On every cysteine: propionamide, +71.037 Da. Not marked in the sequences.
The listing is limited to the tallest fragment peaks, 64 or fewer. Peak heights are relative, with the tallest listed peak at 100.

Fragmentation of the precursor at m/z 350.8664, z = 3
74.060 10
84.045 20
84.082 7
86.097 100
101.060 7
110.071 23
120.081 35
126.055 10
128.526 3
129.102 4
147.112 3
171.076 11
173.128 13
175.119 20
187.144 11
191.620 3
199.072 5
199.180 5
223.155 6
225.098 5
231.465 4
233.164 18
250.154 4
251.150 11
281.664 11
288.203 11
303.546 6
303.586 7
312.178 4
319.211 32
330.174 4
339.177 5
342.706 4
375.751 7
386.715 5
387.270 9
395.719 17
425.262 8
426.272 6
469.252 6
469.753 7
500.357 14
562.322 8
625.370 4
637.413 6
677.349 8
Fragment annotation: 86.097 [immonium L/I], 120.081 [immonium F], 110.071 [immonium H], 175.119 [y1], 233.164 [a2], 395.719 [y6++], 281.664 [y4++], 251.150 [internal HL], 677.349 [y5], 425.262 [y3], 562.322 [y4], 469.753 [y7++ 13C], 469.252 [y7++], 223.155 [internal HL-CO], 339.177 [y5++], 386.715 [y6-H2O++], 330.174 [y5-H2O++], 312.178 [y2]
Possible identities:
#1 LFLDHLHR: firm
Formula: C49H75N15O11 | Theoretical neutral mass: 1049.5770 Da | Mass error: +0.3 ppm | Intensity explained: 56% | Bond coverage: 7 of 7 | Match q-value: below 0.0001 | Protein match: Stalled ribosome sensor GCN1 (GCN1, A0A3Q1N191) | Protein positions: 563-570 | Measured neutral mass: 1049.577 Da

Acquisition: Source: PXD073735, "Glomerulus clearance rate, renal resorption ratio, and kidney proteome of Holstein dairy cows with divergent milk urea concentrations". The specimen is from Bos taurus. Experimental condition: strain: German Holstein; material: kidney cortex and medulla; medium: total mixed ration, 15% crude protein. Digestion: trypsin. The instrument in this experiment was Q Exactive HF.